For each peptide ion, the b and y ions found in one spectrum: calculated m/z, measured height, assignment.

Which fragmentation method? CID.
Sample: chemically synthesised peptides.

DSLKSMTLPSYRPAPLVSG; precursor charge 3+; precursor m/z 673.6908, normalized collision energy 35
262.140 Th / 1 (y3);
266.142 Th / 1 (b5++);
316.150 Th / 1 (b3);
375.224 Th / 1 (y4);
382.186 Th / 1 (b7++);
438.728 Th / 1 (b8++);
444.245 Th / 1 (b4);
472.277 Th / 3 (y5);
480.269 Th / 1 (y9++);
487.255 Th / 1 (b9++);
530.771 Th / 1 (b10++);
531.277 Th / 1 (b5);
543.314 Th / 1 (y6);
572.311 Th / 4 (y11++);
612.302 Th / 1 (b11++);
640.366 Th / 3 (y7);
662.318 Th / 2 (b6);
679.377 Th / 1 (y13++);
690.353 Th / 5 (b12++);
738.879 Th / 1 (b13++);
744.898 Th / 1 (y14++);
763.365 Th / 1 (b7);
774.398 Th / 14 (b14++);
788.414 Th / 1 (y15++);
796.468 Th / 1 (y8);
822.924 Th / 1 (b15++);
852.461 Th / 2 (y16++);
876.450 Th / 4 (b8);
879.466 Th / 34 (b16++);
929.001 Th / 100 (b17++);
952.519 Th / 1 (y18++);
959.531 Th / 1 (y9);
972.517 Th / 1 (b18++);
973.502 Th / 1 (b9);
1046.563 Th / 1 (y10);
1060.534 Th / 1 (b10);
1143.616 Th / 1 (y11)

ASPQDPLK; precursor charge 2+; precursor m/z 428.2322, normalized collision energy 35
147.113 Th / 1 (y1);
159.076 Th / 5 (b2);
256.129 Th / 1 (b3);
260.197 Th / 1 (y2);
300.671 Th / 1 (y5++);
349.198 Th / 100 (y6++);
357.250 Th / 4 (y3);
384.188 Th / 1 (b4);
392.714 Th / 2 (y7++);
472.277 Th / 1 (y4);
499.215 Th / 2 (b5);
596.267 Th / 1 (b6);
600.335 Th / 1 (y5);
697.388 Th / 20 (y6);
709.352 Th / 1 (b7);
784.420 Th / 1 (y7)

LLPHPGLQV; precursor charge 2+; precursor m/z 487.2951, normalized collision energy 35
227.175 Th / 33 (b2);
231.147 Th / 1 (b4++);
246.145 Th / 2 (y2);
279.674 Th / 1 (b5++);
308.184 Th / 1 (b6++);
324.228 Th / 1 (b3);
325.685 Th / 1 (y6++);
359.229 Th / 1 (y3);
364.726 Th / 1 (b7++);
374.211 Th / 84 (y7++);
416.250 Th / 1 (y4);
428.756 Th / 20 (b8++);
430.753 Th / 2 (y8++);
461.287 Th / 6 (b4);
513.303 Th / 8 (y5);
558.340 Th / 1 (b5);
615.361 Th / 1 (b6);
650.362 Th / 1 (y6);
728.445 Th / 4 (b7);
747.415 Th / 100 (y7);
856.504 Th / 4 (b8);
860.499 Th / 1 (y8)